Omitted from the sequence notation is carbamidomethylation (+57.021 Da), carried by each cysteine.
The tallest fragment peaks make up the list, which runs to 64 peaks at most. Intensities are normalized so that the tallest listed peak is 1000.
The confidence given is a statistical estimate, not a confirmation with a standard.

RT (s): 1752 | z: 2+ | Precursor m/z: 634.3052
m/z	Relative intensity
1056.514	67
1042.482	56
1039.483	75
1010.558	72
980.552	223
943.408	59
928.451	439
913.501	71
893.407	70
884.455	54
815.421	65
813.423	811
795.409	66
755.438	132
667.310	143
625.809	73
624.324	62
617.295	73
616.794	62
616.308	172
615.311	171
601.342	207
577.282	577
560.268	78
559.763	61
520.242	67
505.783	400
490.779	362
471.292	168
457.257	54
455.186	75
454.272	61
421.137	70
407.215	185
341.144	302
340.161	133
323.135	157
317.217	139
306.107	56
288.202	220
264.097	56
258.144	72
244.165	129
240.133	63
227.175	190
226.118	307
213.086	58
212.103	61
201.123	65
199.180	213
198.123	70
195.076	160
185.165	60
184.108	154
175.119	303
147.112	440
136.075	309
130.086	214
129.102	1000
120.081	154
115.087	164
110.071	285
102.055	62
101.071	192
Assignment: NPQDPDFHGIK - secure, 99%
Elemental formula: C56H82N16O18
Bond coverage: 8 of 10
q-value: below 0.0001
Order not shown by the fragments: P5-D6, G9-I10
Interpreted peaks:
- 147.11: y(1)
- 317.22: y(3)
- 454.27: y(4)
- 601.34: y(5)
- 813.42: y(7)
- 407.22: y(7)^2
- 928.45: y(8)
- 1056.51: y(9)
- 577.28: y(10)^2
- 212.10: b(2)
- 340.16: b(3)
- 455.19: b(4)
- 129.10: y(1)-H2O
- 130.09: y(1)-NH3
- 795.41: y(7)-H2O
- 1039.48: y(9)-NH3
- 520.24: y(9)-NH3^2
- 195.08: b(2)-NH3
- 323.14: b(3)-NH3
- 184.11: a(2)
- 198.12: internal PQ-CO
- 213.09: internal DP
- 226.12: internal PQ
- 341.14: internal PQD
- 101.07: imm Q
- 110.07: imm H
- 120.08: imm F

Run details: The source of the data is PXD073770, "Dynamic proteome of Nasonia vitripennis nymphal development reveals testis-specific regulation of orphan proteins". The material is from Nasonia vitripennis. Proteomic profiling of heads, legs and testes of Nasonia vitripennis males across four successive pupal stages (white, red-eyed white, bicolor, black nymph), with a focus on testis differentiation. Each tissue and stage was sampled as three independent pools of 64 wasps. The digest was prepared with trypsin. Spectrometer: Q Exactive HF.